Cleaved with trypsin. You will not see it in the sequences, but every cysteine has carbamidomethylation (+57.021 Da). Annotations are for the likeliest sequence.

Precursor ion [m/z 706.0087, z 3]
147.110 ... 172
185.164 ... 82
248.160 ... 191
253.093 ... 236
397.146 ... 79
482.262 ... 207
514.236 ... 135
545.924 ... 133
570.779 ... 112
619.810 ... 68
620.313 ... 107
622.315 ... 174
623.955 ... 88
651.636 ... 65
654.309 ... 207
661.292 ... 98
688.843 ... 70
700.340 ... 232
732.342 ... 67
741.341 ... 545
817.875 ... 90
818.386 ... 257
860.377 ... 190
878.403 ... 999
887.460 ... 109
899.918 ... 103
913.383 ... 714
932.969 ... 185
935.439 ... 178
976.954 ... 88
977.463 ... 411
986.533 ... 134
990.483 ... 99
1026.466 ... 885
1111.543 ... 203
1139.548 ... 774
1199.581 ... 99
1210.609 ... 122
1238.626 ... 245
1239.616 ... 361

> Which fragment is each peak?
248.160 y2
482.262 y4
654.309 y6
741.341 y7
878.403 y8
977.463 y9
253.093 b2
913.383 b7
1026.466 b8
1139.548 b9
1238.626 b10
619.810 b10(2+)
817.875 b14(2+)
860.377 y8-H2O
976.954 b17-NH3(2+)
700.340 precursor-NH3(3+)
397.146 internal HSGD

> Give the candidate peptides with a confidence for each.
HDYRPEDLIVHSGDYATK 99%